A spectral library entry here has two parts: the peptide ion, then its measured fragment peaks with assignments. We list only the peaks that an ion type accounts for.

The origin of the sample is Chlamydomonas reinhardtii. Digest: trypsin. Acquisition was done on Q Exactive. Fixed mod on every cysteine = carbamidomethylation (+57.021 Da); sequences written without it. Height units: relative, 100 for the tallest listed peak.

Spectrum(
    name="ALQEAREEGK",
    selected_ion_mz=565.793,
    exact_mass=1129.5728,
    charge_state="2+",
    ions={1130.583: (100, "p"), 946.457: (8, "y8"), 927.446: (6, "b8"), 818.393: (7, "y7"), 798.405: (1, "b7"), 689.355: (3, "y6"), 672.340: (2, "y6-NH3"), 671.348: (2, "y6-H2O"), 557.287: (8, "p-NH3²⁺"), 556.792: (2, "p-H2O²⁺"), 530.273: (2, "y9²⁺"), 473.735: (4, "y8²⁺"), 455.722: (2, "b8-NH3²⁺"), 313.191: (3, "b3")}
)
Confidence in the match: secure, 99%

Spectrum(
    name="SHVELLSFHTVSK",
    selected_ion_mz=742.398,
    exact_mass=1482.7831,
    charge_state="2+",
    ions={1259.708: (20, "y11"), 1241.680: (8, "y11-H2O"), 1013.574: (39, "y9-H2O"), 918.500: (100, "y8"), 805.417: (68, "y7"), 718.401: (27, "y6"), 625.826: (35, "b11²⁺"), 571.320: (65, "y5"), 566.287: (17, "b5"), 553.303: (22, "y5-H2O"), 548.279: (28, "b5-H2O"), 538.294: (23, "a5"), 453.209: (87, "b4"), 324.163: (77, "b3")}
)
Confidence in the match: secure, 99%

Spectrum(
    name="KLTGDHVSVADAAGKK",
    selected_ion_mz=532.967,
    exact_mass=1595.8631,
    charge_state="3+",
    ions={846.469: (100, "y9"), 759.436: (20, "y8"), 734.896: (32, "y15²⁺"), 725.887: (38, "b15²⁺"), 717.363: (31, "b15-NH3²⁺"), 678.352: (95, "y14²⁺"), 669.841: (34, "y14-NH3²⁺"), 660.364: (78, "y7"), 652.343: (61, "b6"), 635.319: (30, "b6-NH3"), 589.323: (51, "y6"), 515.285: (47, "b5"), 474.303: (30, "y5"), 473.278: (42, "y10²⁺"), 423.239: (24, "int. HVSV"), 411.165: (16, "int. TGDH"), 376.214: (36, "b7²⁺"), 326.680: (34, "b6²⁺"), 242.188: (16, "b2")}
)
Confidence in the match: probable, 90%

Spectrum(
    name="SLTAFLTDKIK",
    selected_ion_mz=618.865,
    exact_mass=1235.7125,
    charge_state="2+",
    ions={1090.615: (13, "b10"), 1036.600: (17, "y9"), 935.560: (39, "y8"), 864.526: (41, "y7"), 734.417: (29, "b7"), 717.454: (100, "y6"), 609.856: (36, "p-H2O²⁺"), 604.366: (33, "y5"), 575.349: (20, "y10²⁺"), 503.319: (9, "y4"), 502.264: (9, "b5-H2O"), 477.234: (13, "int. FLTD"), 459.270: (16, "y8-H2O²⁺"), 355.197: (12, "b4-H2O"), 345.177: (11, "int. TDK"), 284.164: (7, "b3-H2O")}
)
Confidence in the match: secure, 99%